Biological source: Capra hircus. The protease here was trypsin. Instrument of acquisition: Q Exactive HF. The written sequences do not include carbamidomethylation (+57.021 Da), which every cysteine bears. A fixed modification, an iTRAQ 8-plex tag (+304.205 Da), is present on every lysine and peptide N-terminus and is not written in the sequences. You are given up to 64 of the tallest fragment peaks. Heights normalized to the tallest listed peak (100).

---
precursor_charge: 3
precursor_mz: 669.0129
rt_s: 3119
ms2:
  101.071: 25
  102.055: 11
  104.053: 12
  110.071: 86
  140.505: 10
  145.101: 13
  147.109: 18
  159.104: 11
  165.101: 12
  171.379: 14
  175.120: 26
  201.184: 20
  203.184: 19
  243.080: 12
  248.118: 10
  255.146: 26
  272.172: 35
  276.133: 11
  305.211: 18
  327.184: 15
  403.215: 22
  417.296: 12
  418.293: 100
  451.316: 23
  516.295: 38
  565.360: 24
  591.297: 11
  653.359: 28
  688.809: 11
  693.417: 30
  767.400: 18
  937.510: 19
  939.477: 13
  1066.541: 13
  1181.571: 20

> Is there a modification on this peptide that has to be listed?
None.

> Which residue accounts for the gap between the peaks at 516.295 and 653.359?
Gap 137.064: histidine (H), residue mass 137.059.

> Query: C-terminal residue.
Arginine, R.

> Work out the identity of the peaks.
418.29 [b1], 110.07 [immonium H], 516.30 [y4], 272.17 [y2], 693.42 [b3], 653.36 [y5], 175.12 [y1], 255.15 [y2-NH3], 101.07 [immonium Q], 565.36 [b2], 403.22 [y3], 1181.57 [y10], 937.51 [y8], 767.40 [y6], 305.21 [intact tag], 327.18 [y5^2+], 939.48 [b5], 1066.54 [y9], 104.05 [immonium M], 276.13 [int FQ], 591.30 [y10^2+], 102.06 [immonium E]

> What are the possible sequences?
IFQMDEGLNHIMPR, 99%